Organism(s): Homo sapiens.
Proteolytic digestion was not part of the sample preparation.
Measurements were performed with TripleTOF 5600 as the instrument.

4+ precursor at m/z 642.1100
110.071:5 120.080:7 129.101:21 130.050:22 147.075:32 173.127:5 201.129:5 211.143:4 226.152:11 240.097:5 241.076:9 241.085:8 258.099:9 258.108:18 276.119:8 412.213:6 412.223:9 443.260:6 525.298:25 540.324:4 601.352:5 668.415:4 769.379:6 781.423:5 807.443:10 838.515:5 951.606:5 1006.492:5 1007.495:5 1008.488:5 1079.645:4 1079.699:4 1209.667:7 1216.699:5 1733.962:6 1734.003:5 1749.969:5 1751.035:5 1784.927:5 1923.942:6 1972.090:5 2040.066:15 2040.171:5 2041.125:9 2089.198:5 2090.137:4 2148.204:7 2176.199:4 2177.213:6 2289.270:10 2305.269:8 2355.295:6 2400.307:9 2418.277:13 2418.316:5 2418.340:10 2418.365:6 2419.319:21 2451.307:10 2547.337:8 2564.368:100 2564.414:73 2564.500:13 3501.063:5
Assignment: LPKADKKAVIQHFQEKVESLEQ (prob. 0.90)
Modified residues: none | Elemental formula: C115H189N31O35 | Theoretical neutral mass: 2564.3962 Da | Mass error: +5.7 ppm | Bond coverage: 9 of 21 | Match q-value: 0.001 | Species: Homo sapiens | Order not shown by the fragments: L1-P2, K3-D5, A8-V9, I10-E15, K16-E18
Ion assignments:
110.071 5 imm. H
120.080 7 imm. F
129.101 21 ?
130.050 22 y1-NH3
147.075 32 y1
173.127 5 ?
201.129 5 ?
211.143 4 b2
226.152 11 ?
240.097 5 ?
241.076 9 ?
241.085 8 ?
258.099 9 ?
258.108 18 y2-H2O
276.119 8 y2
412.213 6 ?
412.223 9 ?
443.260 6 int KADK
525.298 25 b5
540.324 4 ?
601.352 5 ?
668.415 4 ?
769.379 6 ?
781.423 5 ?
807.443 10 ?
838.515 5 ?
951.606 5 b9
1006.492 5 ?
1007.495 5 ?
1008.488 5 ?
1079.645 4 ?
1079.699 4 ?
1209.667 7 ?
1216.699 5 ?
1733.962 6 b15
1734.003 5 ?
1749.969 5 ?
1751.035 5 ?
1784.927 5 y15
1923.942 6 ?
1972.090 5 ?
2040.066 15 ?
2040.171 5 ?
2041.125 9 y17
2089.198 5 ?
2090.137 4 b18
2148.204 7 ?
2176.199 4 ?
2177.213 6 b19
2289.270 10 ?
2305.269 8 ?
2355.295 6 y20
2400.307 9 ?
2418.277 13 ?
2418.316 5 ?
2418.340 10 ?
2418.365 6 ?
2419.319 21 b21
2451.307 10 ?
2547.337 8 ?
2564.368 100 ?
2564.414 73 ?
2564.500 13 ?
3501.063 5 ?